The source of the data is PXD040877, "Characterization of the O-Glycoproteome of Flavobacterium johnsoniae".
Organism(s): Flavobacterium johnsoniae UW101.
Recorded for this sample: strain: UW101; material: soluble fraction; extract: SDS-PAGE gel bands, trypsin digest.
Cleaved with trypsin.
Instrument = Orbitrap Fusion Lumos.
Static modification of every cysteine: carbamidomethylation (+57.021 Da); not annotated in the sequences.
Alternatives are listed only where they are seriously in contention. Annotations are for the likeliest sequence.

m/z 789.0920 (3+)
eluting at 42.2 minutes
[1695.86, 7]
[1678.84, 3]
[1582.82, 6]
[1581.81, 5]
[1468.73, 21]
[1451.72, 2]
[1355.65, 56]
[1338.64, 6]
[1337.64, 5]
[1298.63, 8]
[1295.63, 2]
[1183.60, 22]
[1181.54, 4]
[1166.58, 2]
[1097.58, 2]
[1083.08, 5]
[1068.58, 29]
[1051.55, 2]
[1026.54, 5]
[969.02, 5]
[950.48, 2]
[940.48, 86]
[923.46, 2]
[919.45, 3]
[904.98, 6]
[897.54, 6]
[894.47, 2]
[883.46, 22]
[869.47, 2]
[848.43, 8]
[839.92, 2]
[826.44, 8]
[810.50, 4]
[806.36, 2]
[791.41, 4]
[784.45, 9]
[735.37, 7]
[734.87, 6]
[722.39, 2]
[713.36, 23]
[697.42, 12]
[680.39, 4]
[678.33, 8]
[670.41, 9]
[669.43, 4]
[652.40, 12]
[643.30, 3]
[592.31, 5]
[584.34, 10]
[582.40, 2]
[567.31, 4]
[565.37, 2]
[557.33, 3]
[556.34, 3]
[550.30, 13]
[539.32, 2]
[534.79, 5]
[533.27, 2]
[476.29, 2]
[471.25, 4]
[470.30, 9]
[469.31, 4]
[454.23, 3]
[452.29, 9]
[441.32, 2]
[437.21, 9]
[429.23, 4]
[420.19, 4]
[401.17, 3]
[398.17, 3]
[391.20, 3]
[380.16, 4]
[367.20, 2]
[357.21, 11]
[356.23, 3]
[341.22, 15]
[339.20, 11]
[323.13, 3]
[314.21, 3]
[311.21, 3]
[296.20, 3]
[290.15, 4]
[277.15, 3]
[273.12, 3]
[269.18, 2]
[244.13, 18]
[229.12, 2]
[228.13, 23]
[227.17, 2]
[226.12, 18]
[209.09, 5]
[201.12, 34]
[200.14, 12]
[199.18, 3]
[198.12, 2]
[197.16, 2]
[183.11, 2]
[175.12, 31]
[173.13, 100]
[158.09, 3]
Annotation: y1 +R (175.12); y2 +D (290.15); y3 +F (437.21); y4 +L (550.30); y5 +Y (713.36); y6 +L (826.44); y7 +G (883.46); y8 +G (940.48); y9 +K (1068.58); y9(2+) (534.79); y10 +D (1183.60); y10(2+) (592.31); y11 +D (1298.63); y12 +G (1355.65); y12(2+) (678.33); y13 +I (1468.73); y13(2+) (734.87); y14 +L (1581.81); y14(2+) (791.41); y15 +N (1695.86); y15(2+) (848.43); y16(2+) +I (904.98); y17(2+) +K (969.02); y18(2+) +D (1026.54); y19(2+) +L (1083.08); y19(3+) (722.39); b2 +SI (201.12); b3 +L (314.21); b4 +D (429.23); b5 +K (557.33); b6 +I (670.41); b7 +N (784.45); b8 +L (897.54); y1-NH3 (158.09); y2-NH3 (273.12); y3-NH3 (420.19); y4-NH3 (533.27); y8-NH3 (923.46); y9-NH3 (1051.55); y10-NH3 (1166.58); y12-H2O (1337.64); y12-NH3 (1338.64); y13-NH3 (1451.72); y15-NH3 (1678.84); y15-NH3(2+) (839.92); b2-H2O (183.11); b3-H2O (296.20); b5-H2O (539.32); b6-H2O (652.40); a2 (173.13); int IL-CO (199.18); int IN-CO (200.14); int IL (227.17); int IN (228.13); int LD (229.12); int DK (244.13); int LY (277.15); int INL (341.22); int KIN (356.23); int LDK (357.21); int GGLY (391.20); int IGDD (401.17); int KINL (469.31); int ILDK (470.30); int DKIN (471.25); y13(2+) M+1 (735.37); y14 M+1 (1582.82)
Sequences that fit:
#1 SILDKINLIGDDKGGLYLFDR	very high, 99%
Modifications: none | Precursor error: -6.2 ppm | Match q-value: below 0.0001 | Source protein: Ferritin (Fjoh_0866, A5FLM1) | Organism: Flavobacterium johnsoniae | Order not shown by the fragments: S1-I2